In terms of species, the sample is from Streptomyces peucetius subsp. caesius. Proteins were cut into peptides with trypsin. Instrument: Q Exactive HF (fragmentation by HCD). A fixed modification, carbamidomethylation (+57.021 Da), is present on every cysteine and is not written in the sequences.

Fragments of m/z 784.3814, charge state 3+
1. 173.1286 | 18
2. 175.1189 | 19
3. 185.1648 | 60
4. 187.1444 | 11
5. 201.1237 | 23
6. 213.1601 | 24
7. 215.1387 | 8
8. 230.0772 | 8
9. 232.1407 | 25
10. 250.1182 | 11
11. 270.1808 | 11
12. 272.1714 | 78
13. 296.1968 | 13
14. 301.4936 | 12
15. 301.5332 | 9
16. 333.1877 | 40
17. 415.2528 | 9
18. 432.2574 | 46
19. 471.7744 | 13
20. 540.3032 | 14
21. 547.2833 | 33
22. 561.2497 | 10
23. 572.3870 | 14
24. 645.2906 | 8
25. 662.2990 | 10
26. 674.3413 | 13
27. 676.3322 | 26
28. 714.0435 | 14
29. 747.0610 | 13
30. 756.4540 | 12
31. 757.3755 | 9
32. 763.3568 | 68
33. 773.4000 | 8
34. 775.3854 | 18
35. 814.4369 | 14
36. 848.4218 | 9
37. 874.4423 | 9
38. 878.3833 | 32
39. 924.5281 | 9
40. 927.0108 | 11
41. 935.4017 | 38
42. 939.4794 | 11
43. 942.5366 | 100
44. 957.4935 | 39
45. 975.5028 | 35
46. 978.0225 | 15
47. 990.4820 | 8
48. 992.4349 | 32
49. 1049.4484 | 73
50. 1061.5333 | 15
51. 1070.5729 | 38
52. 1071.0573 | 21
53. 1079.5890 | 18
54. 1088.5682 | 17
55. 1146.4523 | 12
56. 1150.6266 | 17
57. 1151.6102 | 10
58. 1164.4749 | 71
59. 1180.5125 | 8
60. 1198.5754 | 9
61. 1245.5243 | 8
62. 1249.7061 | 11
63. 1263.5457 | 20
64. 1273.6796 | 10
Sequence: VTITKDDTTIVDGGGN(deam)SEDVTGR, very strong
PTMs: deamidation on N16
Chemical formula: C95H159N27O42
Theoretical neutral mass: 2350.1136 Da
Share of listed intensity explained: 60%
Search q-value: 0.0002
Order taken from the database: V1-T2, I3-T4, K5-D7
Explained peaks: y11 at 1049.4484, y12 at 1164.4749, y7 at 763.3568, int IV-CO at 185.1648, y4 at 432.2574, y3 at 333.1877, b9-H2O at 957.4935, b10-H2O at 1070.5729, y9 at 935.4017, b9 at 975.5028, y5 at 547.2833, y10 at 992.4349, y8 at 878.3833, y6 at 676.3322, y2 at 232.1407, int IV at 213.1601, b2 at 201.1237, y13 at 1263.5457, y1 at 175.1189, a2 at 173.1286, b10 at 1088.5682, b3-H2O at 296.1968, y12-H2O at 1146.4523, int TI-CO at 187.1444, b4 at 415.2528, b8 at 874.4423, int TI at 215.1387, y13-H2O at 1245.5243, int DGG at 230.0772, b7 at 773.4000